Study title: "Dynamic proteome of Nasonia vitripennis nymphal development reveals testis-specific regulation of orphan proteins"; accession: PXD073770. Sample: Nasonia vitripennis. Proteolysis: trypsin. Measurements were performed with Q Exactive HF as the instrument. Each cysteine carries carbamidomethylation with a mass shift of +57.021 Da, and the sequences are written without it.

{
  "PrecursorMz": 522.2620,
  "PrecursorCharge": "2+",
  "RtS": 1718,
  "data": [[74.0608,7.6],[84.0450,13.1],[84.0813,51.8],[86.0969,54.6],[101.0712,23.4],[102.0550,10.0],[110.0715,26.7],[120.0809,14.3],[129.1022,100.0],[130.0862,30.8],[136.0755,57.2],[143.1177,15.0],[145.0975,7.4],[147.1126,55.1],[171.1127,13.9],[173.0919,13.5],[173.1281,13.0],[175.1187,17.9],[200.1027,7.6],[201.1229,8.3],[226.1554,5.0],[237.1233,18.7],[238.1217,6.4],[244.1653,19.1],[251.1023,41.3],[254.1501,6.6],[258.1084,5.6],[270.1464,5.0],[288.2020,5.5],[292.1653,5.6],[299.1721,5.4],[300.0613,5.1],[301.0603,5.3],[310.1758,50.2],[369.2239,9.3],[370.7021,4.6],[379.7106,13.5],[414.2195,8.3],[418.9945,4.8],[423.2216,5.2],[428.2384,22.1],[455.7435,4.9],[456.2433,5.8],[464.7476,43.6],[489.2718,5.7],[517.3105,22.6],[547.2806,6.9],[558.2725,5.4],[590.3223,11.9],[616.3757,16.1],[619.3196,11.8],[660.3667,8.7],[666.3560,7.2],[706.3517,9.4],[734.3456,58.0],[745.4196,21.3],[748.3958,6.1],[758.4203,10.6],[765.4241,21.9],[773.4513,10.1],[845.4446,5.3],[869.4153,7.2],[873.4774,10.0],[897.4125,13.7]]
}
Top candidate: DYGRLEYK [very strong]
Elemental formula: C47H70N12O15
Calculated mass: 1042.5084 Da
Explained intensity: 57%
Backbone bonds with an ion: 4 of 7
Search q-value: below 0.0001
Measured neutral mass: 1042.509 Da
Stretches of unproven order: G3-E6
Fragment assignments: 129.1022 y1-H2O, 734.3456 b6, 136.0755 imm Y, 147.1126 y1, 86.0969 imm L/I, 84.0813 imm K-NH3, 310.1758 y2, 464.7476 y7++, 251.1023 a2, 130.0862 y1-NH3, 765.4241 y6, 897.4125 b7, 84.0450 imm E-H2O, 102.0550 imm E, 706.3517 a6, 869.4153 a7, 748.3958 y6-NH3, 292.1653 y2-H2O, 455.7435 y7-H2O++